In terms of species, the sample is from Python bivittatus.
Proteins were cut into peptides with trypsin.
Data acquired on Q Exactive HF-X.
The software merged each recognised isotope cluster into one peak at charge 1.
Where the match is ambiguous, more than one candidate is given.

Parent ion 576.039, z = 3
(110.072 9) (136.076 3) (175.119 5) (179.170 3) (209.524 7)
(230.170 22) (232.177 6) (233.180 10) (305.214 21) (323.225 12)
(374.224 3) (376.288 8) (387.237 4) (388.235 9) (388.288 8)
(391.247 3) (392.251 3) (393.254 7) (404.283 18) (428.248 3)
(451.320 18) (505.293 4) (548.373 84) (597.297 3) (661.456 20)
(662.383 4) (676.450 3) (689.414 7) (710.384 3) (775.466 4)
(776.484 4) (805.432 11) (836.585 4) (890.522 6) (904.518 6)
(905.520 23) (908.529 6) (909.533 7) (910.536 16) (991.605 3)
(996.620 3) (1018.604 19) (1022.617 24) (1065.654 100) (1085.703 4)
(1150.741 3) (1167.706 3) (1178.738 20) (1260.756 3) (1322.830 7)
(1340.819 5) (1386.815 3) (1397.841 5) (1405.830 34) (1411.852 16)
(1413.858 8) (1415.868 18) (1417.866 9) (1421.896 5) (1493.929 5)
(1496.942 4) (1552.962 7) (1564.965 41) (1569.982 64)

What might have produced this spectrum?
[+304.2071]-VK[+304.2071]NDIPK[+304.2071] (99%)

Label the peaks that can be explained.
451.320 y1, 548.373 y2, 661.456 y3, 776.484 y4, 890.522 y5, 1322.830 y6, 404.283 b1, 836.585 b2, 1065.654 b4, 1178.738 b5, 376.288 a1, 1150.741 a5, 662.383 internal K[+304.2071]ND, 775.466 internal K[+304.2071]NDI, 305.214 intact tag

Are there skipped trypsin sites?
The sequence shows 1: after K2.

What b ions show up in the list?
b1, b2, b4 and b5.

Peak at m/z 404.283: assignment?
The m/z 404.283 peak is b1, meaning the first residue (V), charge 1+.